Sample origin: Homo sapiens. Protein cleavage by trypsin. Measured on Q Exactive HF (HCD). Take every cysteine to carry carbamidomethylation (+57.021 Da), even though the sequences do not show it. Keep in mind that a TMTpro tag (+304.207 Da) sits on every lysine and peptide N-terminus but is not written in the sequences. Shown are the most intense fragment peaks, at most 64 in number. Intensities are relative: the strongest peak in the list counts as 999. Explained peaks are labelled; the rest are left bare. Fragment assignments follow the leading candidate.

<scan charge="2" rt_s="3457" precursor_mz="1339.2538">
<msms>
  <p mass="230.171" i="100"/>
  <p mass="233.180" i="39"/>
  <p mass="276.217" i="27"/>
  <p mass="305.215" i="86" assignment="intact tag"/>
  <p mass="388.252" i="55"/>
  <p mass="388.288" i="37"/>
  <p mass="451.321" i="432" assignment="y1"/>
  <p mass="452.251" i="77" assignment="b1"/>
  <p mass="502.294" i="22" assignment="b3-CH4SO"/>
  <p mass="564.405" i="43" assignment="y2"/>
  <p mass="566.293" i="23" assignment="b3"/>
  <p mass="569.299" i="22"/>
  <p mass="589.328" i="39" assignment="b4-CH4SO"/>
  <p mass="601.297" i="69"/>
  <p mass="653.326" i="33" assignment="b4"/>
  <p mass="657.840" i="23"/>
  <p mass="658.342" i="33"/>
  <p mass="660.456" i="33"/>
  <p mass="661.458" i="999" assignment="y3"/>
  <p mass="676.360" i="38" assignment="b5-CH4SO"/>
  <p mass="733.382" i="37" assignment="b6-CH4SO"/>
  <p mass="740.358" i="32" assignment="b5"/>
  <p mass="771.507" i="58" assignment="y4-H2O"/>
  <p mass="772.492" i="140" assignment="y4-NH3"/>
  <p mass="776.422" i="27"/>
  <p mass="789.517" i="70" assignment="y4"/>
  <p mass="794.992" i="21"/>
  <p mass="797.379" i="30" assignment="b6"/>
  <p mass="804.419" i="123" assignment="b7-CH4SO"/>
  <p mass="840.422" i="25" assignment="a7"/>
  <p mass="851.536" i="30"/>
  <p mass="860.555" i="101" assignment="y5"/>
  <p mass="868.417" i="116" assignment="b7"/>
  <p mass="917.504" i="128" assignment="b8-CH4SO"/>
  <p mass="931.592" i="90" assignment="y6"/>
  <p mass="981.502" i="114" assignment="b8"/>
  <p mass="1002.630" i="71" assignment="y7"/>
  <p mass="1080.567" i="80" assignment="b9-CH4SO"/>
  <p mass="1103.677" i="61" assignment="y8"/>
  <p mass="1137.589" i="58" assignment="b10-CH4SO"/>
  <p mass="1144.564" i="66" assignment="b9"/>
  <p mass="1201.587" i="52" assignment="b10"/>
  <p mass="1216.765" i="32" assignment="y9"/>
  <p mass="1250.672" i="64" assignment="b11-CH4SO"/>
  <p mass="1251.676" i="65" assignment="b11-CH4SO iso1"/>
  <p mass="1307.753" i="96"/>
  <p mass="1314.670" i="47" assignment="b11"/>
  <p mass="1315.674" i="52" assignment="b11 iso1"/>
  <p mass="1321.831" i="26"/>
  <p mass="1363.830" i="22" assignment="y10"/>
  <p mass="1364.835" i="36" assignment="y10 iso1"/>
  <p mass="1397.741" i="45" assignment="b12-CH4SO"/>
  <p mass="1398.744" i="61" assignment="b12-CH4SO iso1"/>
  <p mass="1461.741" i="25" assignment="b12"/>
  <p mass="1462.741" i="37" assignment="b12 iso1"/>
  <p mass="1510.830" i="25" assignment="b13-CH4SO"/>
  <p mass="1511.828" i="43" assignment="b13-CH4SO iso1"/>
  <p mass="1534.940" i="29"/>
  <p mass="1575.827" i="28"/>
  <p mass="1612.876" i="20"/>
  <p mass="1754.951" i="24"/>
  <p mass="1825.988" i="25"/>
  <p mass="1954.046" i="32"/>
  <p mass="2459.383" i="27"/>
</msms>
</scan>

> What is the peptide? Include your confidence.
M(ox)GGSSGALYGLFLTAAAQPLK
Conf.: confident

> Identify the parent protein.
Triokinase/FMN cyclase (TKFC, Q3LXA3), residues 443 to 463.

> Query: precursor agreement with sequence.
Error in ppm: +4.6 (calculated m/z 1339.2476).